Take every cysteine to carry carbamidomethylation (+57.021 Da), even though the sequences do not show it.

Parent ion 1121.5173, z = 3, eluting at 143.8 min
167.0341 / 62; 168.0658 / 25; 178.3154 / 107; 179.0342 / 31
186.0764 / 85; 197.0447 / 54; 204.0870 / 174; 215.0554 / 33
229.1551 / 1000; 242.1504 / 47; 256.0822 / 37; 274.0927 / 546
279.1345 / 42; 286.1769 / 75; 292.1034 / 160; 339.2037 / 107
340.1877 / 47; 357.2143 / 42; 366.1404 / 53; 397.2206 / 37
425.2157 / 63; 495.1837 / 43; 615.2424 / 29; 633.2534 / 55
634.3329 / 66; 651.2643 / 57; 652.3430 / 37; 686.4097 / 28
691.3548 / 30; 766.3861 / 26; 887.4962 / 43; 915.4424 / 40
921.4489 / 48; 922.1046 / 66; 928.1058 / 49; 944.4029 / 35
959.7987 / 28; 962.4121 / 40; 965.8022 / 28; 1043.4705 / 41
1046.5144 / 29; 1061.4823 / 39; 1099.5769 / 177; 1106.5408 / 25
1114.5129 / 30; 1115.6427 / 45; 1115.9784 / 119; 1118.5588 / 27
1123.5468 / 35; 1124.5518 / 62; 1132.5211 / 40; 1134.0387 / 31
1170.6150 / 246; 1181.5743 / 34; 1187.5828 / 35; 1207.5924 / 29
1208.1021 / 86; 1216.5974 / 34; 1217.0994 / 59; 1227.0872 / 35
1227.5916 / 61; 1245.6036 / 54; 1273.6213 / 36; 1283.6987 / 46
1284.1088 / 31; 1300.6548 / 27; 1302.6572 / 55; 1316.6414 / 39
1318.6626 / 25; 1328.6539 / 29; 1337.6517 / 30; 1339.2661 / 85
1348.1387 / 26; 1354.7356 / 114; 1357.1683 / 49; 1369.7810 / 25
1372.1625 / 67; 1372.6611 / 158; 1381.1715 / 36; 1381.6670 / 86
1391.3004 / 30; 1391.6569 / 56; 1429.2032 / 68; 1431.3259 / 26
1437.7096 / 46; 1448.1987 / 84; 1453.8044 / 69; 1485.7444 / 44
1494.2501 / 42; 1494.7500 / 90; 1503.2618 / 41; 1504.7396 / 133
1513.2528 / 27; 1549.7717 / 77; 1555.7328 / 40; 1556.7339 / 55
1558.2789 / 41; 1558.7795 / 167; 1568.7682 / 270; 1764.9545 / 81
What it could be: none found

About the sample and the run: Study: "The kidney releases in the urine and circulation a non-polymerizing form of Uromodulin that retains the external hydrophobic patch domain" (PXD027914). The sample material stems from Homo sapiens. Recorded for this sample: method: Orbitrap Fusion Lumos, chymotrypsin digest, EThcD. Proteolytic enzyme: chymotrypsin. Fragmentation used: HCD.